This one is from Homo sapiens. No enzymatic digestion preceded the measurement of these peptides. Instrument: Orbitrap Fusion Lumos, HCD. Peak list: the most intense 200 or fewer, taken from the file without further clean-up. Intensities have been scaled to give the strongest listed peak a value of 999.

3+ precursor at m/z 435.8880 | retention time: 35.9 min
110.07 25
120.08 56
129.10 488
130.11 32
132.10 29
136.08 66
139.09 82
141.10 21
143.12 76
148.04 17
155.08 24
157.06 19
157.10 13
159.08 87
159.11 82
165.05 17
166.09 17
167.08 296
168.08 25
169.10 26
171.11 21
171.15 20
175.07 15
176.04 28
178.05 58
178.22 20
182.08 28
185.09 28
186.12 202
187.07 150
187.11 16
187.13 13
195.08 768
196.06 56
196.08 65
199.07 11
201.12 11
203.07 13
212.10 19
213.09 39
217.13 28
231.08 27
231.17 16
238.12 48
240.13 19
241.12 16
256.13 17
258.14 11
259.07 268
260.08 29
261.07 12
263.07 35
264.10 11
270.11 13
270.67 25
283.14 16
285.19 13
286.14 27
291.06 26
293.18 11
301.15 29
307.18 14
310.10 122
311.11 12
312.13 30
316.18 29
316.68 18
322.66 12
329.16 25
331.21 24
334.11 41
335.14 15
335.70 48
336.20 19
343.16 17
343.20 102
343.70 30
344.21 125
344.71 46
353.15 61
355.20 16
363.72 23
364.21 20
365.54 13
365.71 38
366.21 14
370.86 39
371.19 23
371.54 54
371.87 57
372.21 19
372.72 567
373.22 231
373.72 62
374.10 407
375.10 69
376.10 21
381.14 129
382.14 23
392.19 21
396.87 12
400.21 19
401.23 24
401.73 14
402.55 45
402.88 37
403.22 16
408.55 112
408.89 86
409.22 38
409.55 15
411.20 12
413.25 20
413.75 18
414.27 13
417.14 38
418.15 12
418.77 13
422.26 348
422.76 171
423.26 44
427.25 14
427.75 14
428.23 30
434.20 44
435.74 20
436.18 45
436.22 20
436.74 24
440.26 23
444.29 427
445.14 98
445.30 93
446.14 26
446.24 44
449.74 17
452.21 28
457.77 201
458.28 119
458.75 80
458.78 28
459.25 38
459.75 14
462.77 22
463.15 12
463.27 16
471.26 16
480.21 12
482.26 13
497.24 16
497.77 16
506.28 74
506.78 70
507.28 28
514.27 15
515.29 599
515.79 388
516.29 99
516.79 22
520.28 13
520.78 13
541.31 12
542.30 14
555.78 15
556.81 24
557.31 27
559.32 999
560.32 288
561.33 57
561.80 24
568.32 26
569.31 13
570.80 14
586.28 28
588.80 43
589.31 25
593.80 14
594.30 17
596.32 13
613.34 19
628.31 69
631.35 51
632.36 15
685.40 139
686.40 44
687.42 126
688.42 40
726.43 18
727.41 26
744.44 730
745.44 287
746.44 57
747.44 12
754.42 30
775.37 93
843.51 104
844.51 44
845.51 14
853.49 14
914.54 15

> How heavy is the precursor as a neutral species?
Applying (m/z − 1.00728) × 3 yields 1304.642 Da.

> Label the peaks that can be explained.
132.10 (y1 +I), 231.17 (y2 +V), 444.29 (y4 +GR), 559.32 (y5 +D), 687.42 (y6 +K), 344.21 (y6(2+)), 744.44 (y7 +G), 372.72 (y7(2+)), 843.51 (y8 +V), 422.26 (y8(2+)), 914.54 (y9 +A), 457.77 (y9(2+)), 515.29 (y10(2+) +D), 588.80 (y11(2+) +M[Oxidation]), 463.15 (b4), 541.31 (y5-H2O), 335.70 (y6-NH3(2+)), 726.43 (y7-H2O), 727.41 (y7-NH3), 363.72 (y7-H2O(2+)), 364.21 (y7-NH3(2+)), 413.25 (y8-H2O(2+)), 506.28 (y10-H2O(2+)), 556.81 (y11-CH4SO(2+)), 213.09 (b2-CH4SO), 259.07 (b2-H2O), 374.10 (b3-H2O), 445.14 (b4-H2O), 129.10 (internal-VG-CO), 143.12 (internal-AV-CO), 157.10 (internal-VG), 159.08 (internal-DA-CO), 171.11 (internal-AV), 186.12 (internal-GK), 187.07 (internal-DA), 263.07 (internal-M[Oxidation]D), 285.19 (internal-VGK), 286.14 (internal-DAV), 301.15 (internal-GKD), 329.16 (internal-DGR), 334.11 (internal-M[Oxidation]DA), 343.16 (internal-DAVG), 130.11 (internal-VG-CO M+1), 187.13 (internal-GK M+1), 260.08 (b2-H2O M+1), 336.20 (y6-NH3(2+) M+1), 344.71 (y6(2+) M+1), 373.22 (y7(2+) M+1), 373.72 (y7(2+) M+2), 375.10 (b3-H2O M+1), 422.76 (y8(2+) M+1), 423.26 (y8(2+) M+2), 445.30 (y4 M+1), 446.14 (b4-H2O M+1), 458.28 (y9(2+) M+1), 458.78 (y9(2+) M+2), 506.78 (y10-H2O(2+) M+1), 515.79 (y10(2+) M+1), 516.29 (y10(2+) M+2), 516.79 (y10(2+) M+3), 557.31 (y11-CH4SO(2+) M+1), 560.32 (y5 M+1), 561.33 (y5 M+2), 589.31 (y11(2+) M+1), 688.42 (y6 M+1), 745.44 (y7 M+1), 746.44 (y7 M+2), 747.44 (y7 M+3), 844.51 (y8 M+1), 845.51 (y8 M+2)

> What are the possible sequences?
EM[Oxidation]DAVGKDGRVI (firm)